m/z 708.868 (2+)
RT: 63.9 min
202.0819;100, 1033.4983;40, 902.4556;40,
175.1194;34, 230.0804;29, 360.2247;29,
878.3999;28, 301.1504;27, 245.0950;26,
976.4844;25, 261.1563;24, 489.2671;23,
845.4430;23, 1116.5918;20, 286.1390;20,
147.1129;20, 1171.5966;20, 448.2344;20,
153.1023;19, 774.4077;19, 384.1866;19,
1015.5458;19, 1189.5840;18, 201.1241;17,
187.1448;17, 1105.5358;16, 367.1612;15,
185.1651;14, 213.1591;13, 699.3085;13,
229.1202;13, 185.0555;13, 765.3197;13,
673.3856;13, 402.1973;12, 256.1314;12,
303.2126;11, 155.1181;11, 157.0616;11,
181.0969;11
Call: SNVTLGGN(deam)AIEVGGK, 98%
Modifications: deamidation on N8; Elemental formula: C59H101N17O23; Calculated monoisotopic mass: 1415.7256 Da; Bonds covered: 10 of 14; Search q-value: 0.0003; From protein: Thiol peroxidase (tpx, Q1LIT6); Protein's organism: Cupriavidus metallidurans; Order not fixed by the main ion series: S1-N2, G7-N8, A9-I10
Labelled peaks:
202.0819;100 b2+, 1033.4983;40 ?, 902.4556;40 y10+,
175.1194;34 ?, 230.0804;29 ?, 360.2247;29 y4+,
878.3999;28 ?, 301.1504;27 b3+, 245.0950;26 ?,
976.4844;25 ?, 261.1563;24 y3+, 489.2671;23 y5+,
845.4430;23 y9+, 1116.5918;20 y12+, 286.1390;20 int(EVG),
147.1129;20 y1+, 1171.5966;20 ?, 448.2344;20 ?,
153.1023;19 ?, 774.4077;19 ?, 384.1866;19 b4-H2O+,
1015.5458;19 y11+, 1189.5840;18 ?, 201.1241;17 int(VT),
187.1448;17 ?, 1105.5358;16 ?, 367.1612;15 ?,
185.1651;14 ?, 213.1591;13 ?, 699.3085;13 ?,
229.1202;13 int(EV), 185.0555;13 b2-NH3+, 765.3197;13 ?,
673.3856;13 y7+, 402.1973;12 b4+, 256.1314;12 ?,
303.2126;11 ?, 155.1181;11 ?, 157.0616;11 ?,
181.0969;11 ?

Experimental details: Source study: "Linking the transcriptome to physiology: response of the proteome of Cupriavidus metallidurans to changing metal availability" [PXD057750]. The biological material was derived from Cupriavidus metallidurans CH34. Sample details: medium: Tris-buffered mineral salt medium with sodium gluconate. Digestion was done with trypsin. Instrument and fragmentation method: Orbitrap Exploris 480, HCD.